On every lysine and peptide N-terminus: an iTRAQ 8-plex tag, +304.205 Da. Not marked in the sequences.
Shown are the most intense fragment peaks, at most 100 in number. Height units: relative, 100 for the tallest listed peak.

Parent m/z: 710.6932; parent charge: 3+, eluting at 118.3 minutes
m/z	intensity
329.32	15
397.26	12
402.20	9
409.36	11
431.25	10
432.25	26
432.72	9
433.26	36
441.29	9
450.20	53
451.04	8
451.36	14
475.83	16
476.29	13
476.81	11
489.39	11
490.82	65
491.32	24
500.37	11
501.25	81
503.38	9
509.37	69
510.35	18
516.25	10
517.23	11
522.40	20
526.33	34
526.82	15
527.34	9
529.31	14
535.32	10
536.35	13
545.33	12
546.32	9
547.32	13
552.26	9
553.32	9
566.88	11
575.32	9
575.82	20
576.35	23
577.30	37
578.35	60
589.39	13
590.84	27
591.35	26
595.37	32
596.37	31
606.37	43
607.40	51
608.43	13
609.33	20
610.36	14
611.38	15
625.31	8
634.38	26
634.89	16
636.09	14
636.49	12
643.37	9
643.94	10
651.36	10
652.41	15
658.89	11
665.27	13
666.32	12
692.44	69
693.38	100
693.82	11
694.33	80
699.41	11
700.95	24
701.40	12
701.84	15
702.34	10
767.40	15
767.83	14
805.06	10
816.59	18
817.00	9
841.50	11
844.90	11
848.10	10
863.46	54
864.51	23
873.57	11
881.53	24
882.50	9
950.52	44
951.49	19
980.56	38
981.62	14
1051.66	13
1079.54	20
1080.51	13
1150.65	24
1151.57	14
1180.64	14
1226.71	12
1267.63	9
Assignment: ALYDNVAESPDELSFR - 99%
Modifications: only the fixed ones
Explained intensity: 22%
Protein match: Breast cancer anti-estrogen resistance protein 1 (Bcar1, Q61140)
Residues: 10-25
Precursor neutral mass: 2129.058 Da
Order taken from the database: A1-L2, P10-D11, S14-R16
Annotation: 863.46: y7; 950.52: y8; 980.56: b6; 590.84: b8(2+); 1150.65: y10; 881.53: b5; 522.40: y4; 1079.54: y9; 575.82: y10(2+); 951.49: y8 M+1; 475.83: y8(2+); 652.41: b3; 767.40: b4; 1151.57: y10 M+1; 1180.64: b8; 981.62: b6 M+1; 1051.66: b7; 1080.51: y9 M+1; 409.36: y3; 489.39: b2; 805.06: b12(2+); 651.36: y5; 1267.63: b9; 882.50: b5 M+1; 625.31: y11(2+) or b9-H2O(2+)

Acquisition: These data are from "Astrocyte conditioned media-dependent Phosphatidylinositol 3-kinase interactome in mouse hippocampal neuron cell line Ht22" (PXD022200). The material is from Mus musculus. Proteolysis: trypsin. Data were collected with CID fragmentation on Orbitrap Fusion. Fragment masses are of low resolution, good to about 0.5 m/z.